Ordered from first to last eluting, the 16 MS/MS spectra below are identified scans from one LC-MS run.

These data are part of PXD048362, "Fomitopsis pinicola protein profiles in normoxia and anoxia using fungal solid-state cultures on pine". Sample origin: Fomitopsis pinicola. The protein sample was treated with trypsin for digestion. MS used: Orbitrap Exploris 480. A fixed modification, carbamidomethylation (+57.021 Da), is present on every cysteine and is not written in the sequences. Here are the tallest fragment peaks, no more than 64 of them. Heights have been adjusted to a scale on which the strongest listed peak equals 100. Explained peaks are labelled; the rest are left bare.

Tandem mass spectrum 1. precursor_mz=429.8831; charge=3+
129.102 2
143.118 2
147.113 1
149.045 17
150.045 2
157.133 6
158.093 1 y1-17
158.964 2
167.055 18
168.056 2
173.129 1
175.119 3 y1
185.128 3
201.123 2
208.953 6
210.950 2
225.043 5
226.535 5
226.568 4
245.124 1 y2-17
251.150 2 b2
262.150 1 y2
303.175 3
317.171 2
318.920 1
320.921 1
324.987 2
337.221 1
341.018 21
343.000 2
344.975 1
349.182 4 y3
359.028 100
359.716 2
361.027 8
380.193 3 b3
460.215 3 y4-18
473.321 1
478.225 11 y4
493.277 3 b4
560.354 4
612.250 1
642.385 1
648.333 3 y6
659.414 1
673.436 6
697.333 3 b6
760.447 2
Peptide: LHEIM(ox)GIESSR
Match probability: 90%
Also possible: none close
Molecular formula: C53H90N16O19S
Share of listed intensity explained: 13%
Bond coverage: 9 of 10

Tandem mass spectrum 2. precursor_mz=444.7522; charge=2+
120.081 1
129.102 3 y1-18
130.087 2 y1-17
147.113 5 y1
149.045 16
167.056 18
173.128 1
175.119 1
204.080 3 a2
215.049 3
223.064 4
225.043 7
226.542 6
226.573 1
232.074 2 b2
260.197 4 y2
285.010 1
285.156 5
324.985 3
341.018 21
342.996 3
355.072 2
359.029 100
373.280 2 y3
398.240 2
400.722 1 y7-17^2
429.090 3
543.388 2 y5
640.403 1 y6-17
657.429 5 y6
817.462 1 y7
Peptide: ACNGLLLK
Match probability: 90%
Also possible: none close
Molecular formula: C38H69N11O11S
Share of listed intensity explained: 14%
Bond coverage: 6 of 7

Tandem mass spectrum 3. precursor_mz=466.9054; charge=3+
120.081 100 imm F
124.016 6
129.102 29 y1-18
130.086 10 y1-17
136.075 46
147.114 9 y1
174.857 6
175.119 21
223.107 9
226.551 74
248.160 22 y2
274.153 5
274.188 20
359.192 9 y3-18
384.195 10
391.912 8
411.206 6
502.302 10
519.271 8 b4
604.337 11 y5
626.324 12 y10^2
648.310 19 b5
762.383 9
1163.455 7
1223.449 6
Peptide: FTRNEFNLETK
Match probability: 99%
Also possible: none close
Molecular formula: C62H95N17O20
Share of listed intensity explained: 48%
Bond coverage: 6 of 10

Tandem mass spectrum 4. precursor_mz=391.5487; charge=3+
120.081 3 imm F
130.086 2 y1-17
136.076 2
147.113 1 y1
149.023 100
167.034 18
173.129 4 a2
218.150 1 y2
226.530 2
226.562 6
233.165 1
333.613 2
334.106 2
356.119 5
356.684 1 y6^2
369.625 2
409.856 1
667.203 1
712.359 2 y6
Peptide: SIFIHDIEAK
Match probability: 90%
Also possible: none close
Molecular formula: C54H85N13O16
Share of listed intensity explained: 9%
Bond coverage: 3 of 9

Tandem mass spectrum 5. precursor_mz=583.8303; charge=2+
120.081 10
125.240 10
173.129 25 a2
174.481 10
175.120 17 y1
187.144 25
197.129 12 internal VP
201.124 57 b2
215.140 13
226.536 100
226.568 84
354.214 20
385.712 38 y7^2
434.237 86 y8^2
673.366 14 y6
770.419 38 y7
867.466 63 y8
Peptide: SIVPPGAQLER
Match probability: 99%
Also possible: none close
Molecular formula: C51H87N15O16
Share of listed intensity explained: 56%
Bond coverage: 5 of 10

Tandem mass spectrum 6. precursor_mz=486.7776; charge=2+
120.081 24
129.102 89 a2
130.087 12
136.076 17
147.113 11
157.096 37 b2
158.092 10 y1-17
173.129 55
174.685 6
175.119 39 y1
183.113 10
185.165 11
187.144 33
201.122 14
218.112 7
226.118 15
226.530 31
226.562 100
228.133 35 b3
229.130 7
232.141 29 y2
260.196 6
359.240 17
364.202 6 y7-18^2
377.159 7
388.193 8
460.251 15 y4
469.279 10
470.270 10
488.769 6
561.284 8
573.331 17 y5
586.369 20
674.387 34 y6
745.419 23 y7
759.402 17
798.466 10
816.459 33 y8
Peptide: GVAATLLDGR
Match probability: 99%
Also possible: none close
Molecular formula: C41H73N13O14
Share of listed intensity explained: 44%
Bond coverage: 7 of 9

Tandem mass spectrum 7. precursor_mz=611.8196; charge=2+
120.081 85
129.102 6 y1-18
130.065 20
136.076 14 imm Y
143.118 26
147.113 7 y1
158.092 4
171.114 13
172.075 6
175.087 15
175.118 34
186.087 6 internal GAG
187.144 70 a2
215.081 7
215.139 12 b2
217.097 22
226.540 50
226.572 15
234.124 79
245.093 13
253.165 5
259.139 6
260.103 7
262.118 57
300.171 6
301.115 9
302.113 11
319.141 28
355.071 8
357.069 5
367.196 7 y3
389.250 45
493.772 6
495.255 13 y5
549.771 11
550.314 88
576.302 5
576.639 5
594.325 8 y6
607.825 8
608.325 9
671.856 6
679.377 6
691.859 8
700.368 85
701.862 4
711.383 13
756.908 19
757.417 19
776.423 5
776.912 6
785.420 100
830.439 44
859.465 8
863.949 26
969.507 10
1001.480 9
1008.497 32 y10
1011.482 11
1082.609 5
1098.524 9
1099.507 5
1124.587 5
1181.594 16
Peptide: TLGDELVGAGYK
Match probability: 99%
Also possible: none close
Molecular formula: C54H87N13O19
Share of listed intensity explained: 13%
Bond coverage: 5 of 11

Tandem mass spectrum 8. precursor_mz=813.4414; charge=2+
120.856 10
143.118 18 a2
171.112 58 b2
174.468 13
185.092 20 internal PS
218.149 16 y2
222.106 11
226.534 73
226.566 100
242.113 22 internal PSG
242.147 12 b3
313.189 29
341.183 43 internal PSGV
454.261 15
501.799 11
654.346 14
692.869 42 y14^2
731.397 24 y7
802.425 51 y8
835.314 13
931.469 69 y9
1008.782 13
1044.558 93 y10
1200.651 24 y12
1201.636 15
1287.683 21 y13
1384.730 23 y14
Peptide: VAAPSGVIEAGEVEVAK
Match probability: 99%
Also possible: none close
Molecular formula: C71H120N18O25
Share of listed intensity explained: 63%
Bond coverage: 9 of 16

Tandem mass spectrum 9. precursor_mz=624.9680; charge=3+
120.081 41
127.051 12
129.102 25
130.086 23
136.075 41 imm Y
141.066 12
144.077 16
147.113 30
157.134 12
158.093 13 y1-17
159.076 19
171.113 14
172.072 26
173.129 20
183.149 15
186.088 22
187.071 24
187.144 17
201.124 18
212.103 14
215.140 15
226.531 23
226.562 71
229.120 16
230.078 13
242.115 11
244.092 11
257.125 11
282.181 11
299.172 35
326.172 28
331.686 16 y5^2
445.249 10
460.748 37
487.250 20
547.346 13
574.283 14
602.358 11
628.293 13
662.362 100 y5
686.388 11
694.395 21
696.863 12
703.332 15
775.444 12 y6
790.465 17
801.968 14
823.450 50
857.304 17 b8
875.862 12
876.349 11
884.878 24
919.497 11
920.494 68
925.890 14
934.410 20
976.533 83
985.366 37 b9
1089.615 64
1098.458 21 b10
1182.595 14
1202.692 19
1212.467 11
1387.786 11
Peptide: AGMSHEEDQLIPNLYR
Match probability: 90%
Also possible: none close
Molecular formula: C80H125N23O27S
Share of listed intensity explained: 17%
Bond coverage: 4 of 15
Looks chimeric with: NGTTLNAIIGEDKTLSVK/3 at m/z 625.35, with y1 = 147.113, b2 = 172.072, b5 = 487.250, y5 = 547.346, y7 = 790.465, y9 = 976.533, y10 = 1089.615, y11 = 1202.692, y13 = 1387.786

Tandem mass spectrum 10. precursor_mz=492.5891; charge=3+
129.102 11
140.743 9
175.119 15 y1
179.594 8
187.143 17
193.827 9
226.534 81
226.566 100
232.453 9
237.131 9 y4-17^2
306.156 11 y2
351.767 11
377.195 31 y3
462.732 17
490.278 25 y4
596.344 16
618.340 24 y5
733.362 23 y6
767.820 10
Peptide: AGGETLTLDQLAMR
Match probability: 90%
Also possible: none close
Molecular formula: C61H106N18O22S
Share of listed intensity explained: 32%
Bond coverage: 6 of 13

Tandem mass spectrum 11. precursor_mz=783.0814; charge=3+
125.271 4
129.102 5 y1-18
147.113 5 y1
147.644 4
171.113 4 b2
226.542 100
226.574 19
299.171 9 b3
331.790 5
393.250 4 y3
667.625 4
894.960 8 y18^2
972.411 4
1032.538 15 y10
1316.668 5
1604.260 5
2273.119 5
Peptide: VAQFIGGNTLDKAPSGPVSDFVK
Match probability: 90%
Also possible: none close
Molecular formula: C106H167N27O33
Share of listed intensity explained: 25%
Bond coverage: 6 of 22

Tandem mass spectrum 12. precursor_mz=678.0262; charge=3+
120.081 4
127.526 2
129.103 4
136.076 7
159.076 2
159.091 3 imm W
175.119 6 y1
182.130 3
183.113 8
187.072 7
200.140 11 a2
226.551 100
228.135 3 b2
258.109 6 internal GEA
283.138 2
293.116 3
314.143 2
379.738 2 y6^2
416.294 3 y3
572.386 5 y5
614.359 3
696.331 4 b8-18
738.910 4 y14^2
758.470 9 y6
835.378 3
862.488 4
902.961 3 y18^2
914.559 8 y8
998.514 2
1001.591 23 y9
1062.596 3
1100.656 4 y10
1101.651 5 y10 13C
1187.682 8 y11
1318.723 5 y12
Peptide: QVGEAASAMSVSGVWGVIKR
Match probability: 99%
Also possible: none close
Molecular formula: C88H146N26O27S
Share of listed intensity explained: 42%
Bond coverage: 11 of 19

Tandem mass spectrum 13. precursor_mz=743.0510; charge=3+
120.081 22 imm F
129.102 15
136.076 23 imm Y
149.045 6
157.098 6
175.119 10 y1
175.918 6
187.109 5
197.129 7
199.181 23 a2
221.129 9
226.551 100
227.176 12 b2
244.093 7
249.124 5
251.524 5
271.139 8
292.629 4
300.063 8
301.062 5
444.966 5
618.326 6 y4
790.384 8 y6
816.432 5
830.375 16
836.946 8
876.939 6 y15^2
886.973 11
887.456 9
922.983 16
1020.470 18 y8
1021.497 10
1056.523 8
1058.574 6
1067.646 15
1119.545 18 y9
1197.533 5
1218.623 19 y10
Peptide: ILTFYGSNIVVTEGDEWKR
Match probability: 90%
Also possible: none close
Molecular formula: C102H155N25O31
Share of listed intensity explained: 34%
Bond coverage: 8 of 18

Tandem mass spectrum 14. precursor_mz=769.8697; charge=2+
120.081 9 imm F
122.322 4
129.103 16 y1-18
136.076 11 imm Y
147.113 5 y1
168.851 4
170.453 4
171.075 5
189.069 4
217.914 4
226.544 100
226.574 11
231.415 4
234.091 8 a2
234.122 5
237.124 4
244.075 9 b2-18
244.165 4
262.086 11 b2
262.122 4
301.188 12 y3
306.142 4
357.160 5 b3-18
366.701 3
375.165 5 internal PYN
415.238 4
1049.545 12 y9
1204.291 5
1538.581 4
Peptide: CTIDPYNLFNPGK
Match probability: 99%
Also possible: none close
Molecular formula: C69H103N17O21S
Share of listed intensity explained: 37%
Bond coverage: 4 of 12

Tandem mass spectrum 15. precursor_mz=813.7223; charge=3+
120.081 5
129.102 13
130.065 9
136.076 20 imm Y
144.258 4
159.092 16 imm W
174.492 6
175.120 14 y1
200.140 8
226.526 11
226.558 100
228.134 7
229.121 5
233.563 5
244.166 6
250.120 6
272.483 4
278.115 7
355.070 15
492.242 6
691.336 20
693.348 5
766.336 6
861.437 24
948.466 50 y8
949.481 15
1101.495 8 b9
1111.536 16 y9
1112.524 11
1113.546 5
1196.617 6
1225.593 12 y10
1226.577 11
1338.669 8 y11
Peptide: ETAKEQNWNLNYAGIAQM(ox)WR
Match probability: 90%
Also possible: none close
Molecular formula: C107H159N31O33S
Share of listed intensity explained: 31%
Bond coverage: 5 of 19

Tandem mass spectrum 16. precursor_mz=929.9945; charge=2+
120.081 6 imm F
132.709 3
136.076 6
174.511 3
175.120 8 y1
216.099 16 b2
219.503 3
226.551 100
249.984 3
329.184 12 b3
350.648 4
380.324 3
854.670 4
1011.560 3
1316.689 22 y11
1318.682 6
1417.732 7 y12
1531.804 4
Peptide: SQLLTPEWNGFAVLQR
Match probability: 90%
Also possible: none close
Molecular formula: C85H131N23O24
Share of listed intensity explained: 33%
Bond coverage: 5 of 15